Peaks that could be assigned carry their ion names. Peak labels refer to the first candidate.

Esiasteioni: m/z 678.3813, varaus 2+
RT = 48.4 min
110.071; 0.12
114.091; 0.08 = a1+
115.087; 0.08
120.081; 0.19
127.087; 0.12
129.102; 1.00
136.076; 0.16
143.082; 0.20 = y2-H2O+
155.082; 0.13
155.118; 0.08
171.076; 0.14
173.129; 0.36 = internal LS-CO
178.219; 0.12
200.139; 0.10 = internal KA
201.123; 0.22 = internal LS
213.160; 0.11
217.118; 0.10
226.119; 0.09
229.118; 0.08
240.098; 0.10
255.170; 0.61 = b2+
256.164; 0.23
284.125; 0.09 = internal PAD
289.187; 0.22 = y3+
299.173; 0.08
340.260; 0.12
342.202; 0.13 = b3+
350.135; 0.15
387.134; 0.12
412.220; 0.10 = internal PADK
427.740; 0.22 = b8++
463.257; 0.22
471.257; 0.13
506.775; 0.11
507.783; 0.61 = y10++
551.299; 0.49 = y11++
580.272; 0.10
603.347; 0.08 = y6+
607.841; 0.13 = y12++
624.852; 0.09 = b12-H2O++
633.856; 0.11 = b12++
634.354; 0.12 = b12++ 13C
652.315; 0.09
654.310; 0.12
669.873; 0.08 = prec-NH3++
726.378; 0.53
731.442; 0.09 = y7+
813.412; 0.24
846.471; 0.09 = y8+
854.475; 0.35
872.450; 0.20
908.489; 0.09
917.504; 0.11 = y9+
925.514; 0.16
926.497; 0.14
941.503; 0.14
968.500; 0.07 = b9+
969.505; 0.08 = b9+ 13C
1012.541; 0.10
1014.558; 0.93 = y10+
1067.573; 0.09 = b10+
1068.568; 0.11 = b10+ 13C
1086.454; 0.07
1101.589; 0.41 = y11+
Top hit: [Acetyl]-VLSPADKTNVKAA
Estimated confidence: 99%
Other possibilities: none in contention
Formula: C59H102N16O20; Precursor error: +1.8 ppm; Share of listed intensity explained: 50%; Bond coverage: 11 of 12; Source protein: Hemoglobin subunit alpha (HBA1, P69905); Taxon: Homo sapiens; Observed mass: 1354.748 Da

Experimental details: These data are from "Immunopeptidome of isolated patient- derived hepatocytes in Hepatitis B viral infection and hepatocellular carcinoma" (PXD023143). Biological source: Homo sapiens. Prep note: protease digestion skipped. These are HCD spectra acquired on Orbitrap Fusion Lumos.